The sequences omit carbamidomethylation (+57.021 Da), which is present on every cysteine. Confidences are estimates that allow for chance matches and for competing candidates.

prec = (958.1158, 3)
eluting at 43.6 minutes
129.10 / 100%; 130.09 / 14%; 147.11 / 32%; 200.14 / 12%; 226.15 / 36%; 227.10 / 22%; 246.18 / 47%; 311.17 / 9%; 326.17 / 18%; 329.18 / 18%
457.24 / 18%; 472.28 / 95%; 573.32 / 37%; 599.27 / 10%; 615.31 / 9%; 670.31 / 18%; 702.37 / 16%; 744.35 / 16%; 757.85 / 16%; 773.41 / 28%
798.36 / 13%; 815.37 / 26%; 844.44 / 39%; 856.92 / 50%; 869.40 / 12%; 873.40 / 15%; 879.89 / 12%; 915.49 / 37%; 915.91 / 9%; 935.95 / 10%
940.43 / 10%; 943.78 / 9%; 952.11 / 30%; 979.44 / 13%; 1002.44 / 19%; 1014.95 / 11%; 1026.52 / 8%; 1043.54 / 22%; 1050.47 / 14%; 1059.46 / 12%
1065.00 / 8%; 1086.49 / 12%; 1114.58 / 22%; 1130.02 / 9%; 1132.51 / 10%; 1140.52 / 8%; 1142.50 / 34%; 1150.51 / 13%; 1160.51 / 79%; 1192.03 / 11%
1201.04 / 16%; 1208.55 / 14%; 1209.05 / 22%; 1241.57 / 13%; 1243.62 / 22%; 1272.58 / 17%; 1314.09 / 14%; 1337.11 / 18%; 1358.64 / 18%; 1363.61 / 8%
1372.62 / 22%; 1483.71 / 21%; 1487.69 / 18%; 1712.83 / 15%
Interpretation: KAEGAGTEEEGTPKEN[Deamidated]EAQAAAETPEVK
Conf.: high
Alternatives: none in contention
Calculated monoisotopic mass: 2871.3258 Da
Precursor mass error: -0.1 ppm
Source protein: Brain acid soluble protein 1 (BASP1, P80724)
Species: Bos taurus
Measured neutral mass: 2871.326 Da
Fragment ions:
ion	m/z
y1-H2O+	129.10
y1-NH3+	130.09
y1+	147.11
b2+	200.14
int PK	226.15
int PE	227.10
y2+	246.18
b3-H2O+	311.17
int PEV	326.17
b3+	329.18
b5+	457.24
y4+	472.28
y5+	573.32
int PKEN[Deamidated]E	599.27
b7+	615.31
int PKEN[Deamidated]EA	670.31
y6+	702.37
b8+	744.35
b15++	757.85
y7+	773.41
b16++	815.37
y8+	844.44
y16++	856.92
b9+	873.40
b17++	879.89
y18++	935.95
prec-H2O+++	952.11
b19++	979.44
b10+	1002.44
b20++	1014.95
y10-NH3+	1026.52
y10+	1043.54
b21++	1050.47
b11+	1059.46
y20++	1065.00
y11+	1114.58
a12+	1132.51
b12-H2O+	1142.50
b23++	1150.51
b12+	1160.51
b24-H2O++	1192.03
b24++	1201.04
y23++	1208.55
y23++ isotope	1209.05
y12+	1243.62
y25++	1272.58
b26++	1314.09
y26++	1337.11
y13+	1358.64
b27++	1363.61
y27++	1372.62
y14+	1487.69
y16+	1712.83

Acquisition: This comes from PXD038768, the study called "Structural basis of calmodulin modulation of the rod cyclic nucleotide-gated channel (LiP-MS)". Species: Bos taurus. The sample: material: rod outer segment membranes. The digest was prepared with trypsin. Instrument used: Orbitrap Exploris 480. Fragmentation used: HCD.